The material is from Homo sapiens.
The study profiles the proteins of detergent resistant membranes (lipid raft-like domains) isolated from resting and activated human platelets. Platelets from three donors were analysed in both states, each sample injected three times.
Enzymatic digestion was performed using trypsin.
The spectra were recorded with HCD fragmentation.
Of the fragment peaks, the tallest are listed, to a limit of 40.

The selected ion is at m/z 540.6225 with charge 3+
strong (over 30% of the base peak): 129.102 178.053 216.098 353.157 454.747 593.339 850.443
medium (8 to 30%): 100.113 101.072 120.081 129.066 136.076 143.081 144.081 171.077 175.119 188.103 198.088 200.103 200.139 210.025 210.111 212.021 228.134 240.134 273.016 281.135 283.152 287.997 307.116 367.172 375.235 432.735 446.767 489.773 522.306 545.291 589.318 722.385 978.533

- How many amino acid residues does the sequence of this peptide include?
  14 residues in total.

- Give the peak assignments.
  175.12 y(1) +R; 375.24 y(3) +SI; 522.31 y(4) +F; 593.34 y(5) +A; 722.39 y(6) +E; 850.44 y(7) +Q; 978.53 y(8) +K; 489.77 y(8)²⁺; 589.32 y(10)²⁺ +AQ; 216.10 b(2) +NT; 545.29 y(9)-NH3²⁺; 198.09 b(2)-H2O; 188.10 a(2); 101.07 Q immonium; 120.08 F immonium

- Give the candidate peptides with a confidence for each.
  NTNIAQKQEAFSIR 0.99

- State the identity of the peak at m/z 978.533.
  The annotation at m/z 978.533 is y(8), which stands for the last 8 residues (KQEAFSIR), charge 1+.